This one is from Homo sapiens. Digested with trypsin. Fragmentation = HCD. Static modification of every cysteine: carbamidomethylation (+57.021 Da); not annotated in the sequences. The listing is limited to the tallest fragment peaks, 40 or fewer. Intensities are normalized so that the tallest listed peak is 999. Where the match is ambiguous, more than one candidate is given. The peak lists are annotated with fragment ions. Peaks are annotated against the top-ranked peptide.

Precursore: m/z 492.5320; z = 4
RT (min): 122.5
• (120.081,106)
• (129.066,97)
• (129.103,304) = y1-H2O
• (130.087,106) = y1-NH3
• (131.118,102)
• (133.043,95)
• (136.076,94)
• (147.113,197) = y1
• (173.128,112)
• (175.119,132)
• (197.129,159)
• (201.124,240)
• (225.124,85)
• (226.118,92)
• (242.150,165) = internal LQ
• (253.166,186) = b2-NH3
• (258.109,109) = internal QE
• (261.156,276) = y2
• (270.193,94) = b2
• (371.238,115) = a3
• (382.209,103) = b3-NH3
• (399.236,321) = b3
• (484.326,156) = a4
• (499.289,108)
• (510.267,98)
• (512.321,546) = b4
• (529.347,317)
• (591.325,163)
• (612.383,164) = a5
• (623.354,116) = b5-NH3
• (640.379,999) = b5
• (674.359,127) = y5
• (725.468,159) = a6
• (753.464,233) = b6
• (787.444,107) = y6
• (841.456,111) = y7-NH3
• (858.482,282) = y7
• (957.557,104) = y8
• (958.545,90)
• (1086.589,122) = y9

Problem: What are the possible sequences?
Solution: {"LRELQLQEVALRQENK": "confident, 99%"}

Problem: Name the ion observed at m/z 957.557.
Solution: For m/z 957.557, the assignment is y8: the last 8 residues (VALRQENK), charge 1+.

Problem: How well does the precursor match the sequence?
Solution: The calculated m/z is 492.5313, so the error is +1.5 ppm.

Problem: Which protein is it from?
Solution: DDB1- and CUL4-associated factor 1 (DCAF1, Q9Y4B6), residues 179 to 194.

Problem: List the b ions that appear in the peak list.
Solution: b2, b3, b4, b5 and b6.